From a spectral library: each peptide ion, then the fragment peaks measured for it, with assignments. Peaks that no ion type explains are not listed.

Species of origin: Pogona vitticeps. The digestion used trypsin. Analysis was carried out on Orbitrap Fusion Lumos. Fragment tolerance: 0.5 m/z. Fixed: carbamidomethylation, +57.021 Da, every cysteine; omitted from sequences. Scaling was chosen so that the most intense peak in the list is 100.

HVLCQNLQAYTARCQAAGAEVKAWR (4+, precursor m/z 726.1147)
433.56; 11 (b7^2)
638.43; 13 (b5)
659.44; 13 (y5)
660.26; 5 (y5 isotope)
674.13; 10 (y12^2)
787.68; 18 (y14^2)
837.89; 31 (y15^2)
859.67; 11 (y7)
865.53; 13 (b7)
889.35; 16 (y23^3)
916.65; 22 (y8)
919.87; 62 (y16^2)
922.72; 17 (b15^2)
955.32; 100 (y17^2)
987.64; 14 (y9)
993.63; 17 (b8 or b17^2)
1019.32; 73 (y18^2)
1057.53; 7 (b19^2)
1058.74; 15 (y10)
1064.60; 10 (b9)
1075.82; 22 (y19^2)
1132.85; 21 (y20^2)
1187.82; 9 (y21-H2O^2)
1196.83; 17 (y21^2)
1276.82; 5 (y22^2)
Match confidence: 99%

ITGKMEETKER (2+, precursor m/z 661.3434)
175.17; 18 (y1)
533.35; 43 (y4)
554.40; 68 (y9^2)
605.01; 100 (y10^2)
791.39; 39 (y6)
922.52; 70 (y7)
1107.62; 39 (y9)
Match confidence: 98%

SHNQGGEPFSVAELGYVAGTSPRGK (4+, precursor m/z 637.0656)
404.40; 18 (b8^2)
436.95; 7 (y9^2)
457.42; 12 (y4)
506.25; 10 (b5-H2O)
521.28; 14 (b10^2)
546.78; 35 (y11^2)
581.30; 16 (b6)
597.48; 8 (b12-H2O^2)
603.48; 30 (y12^2)
612.83; 39 (y18^3)
645.40; 10 (y6)
667.97; 36 (y13^2)
693.29; 12 (b7-NH3)
702.52; 38 (y7)
703.58; 100 (y14^2)
710.30; 96 (b7)
727.60; 19 (b14^2)
753.18; 32 (y15^2)
773.42; 51 (y8)
779.35; 7 (a8)
796.62; 79 (y16^2)
870.12; 28 (y17^2)
872.48; 29 (y9)
918.73; 39 (y18^2)
954.44; 15 (b9)
1023.42; 21 (b10-H2O)
1035.63; 8 (y10)
1041.53; 10 (b10)
1092.65; 31 (y11)
1205.71; 13 (y12)
Match confidence: 99%

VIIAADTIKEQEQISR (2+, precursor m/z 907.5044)
185.17; 19 (a2)
213.23; 31 (b2)
326.24; 20 (b3)
397.29; 16 (b4)
503.32; 13 (y4)
666.33; 15 (b7-H2O)
673.89; 15 (y11^2)
684.47; 15 (b7)
709.52; 27 (y12^2)
745.03; 42 (y13^2)
760.49; 26 (y6)
801.64; 85 (y14^2)
889.51; 59 (y7)
898.50; 45 (precursor-H2O^2)
1017.62; 75 (y8)
1054.64; 14 (b10)
1130.56; 43 (y9)
1231.67; 51 (y10)
1328.68; 11 (y11-H2O)
1346.73; 68 (y11)
1417.70; 76 (y12)
1470.77; 14 (y13-H2O)
1488.75; 100 (y13)
1601.90; 39 (y14)
Match confidence: 99%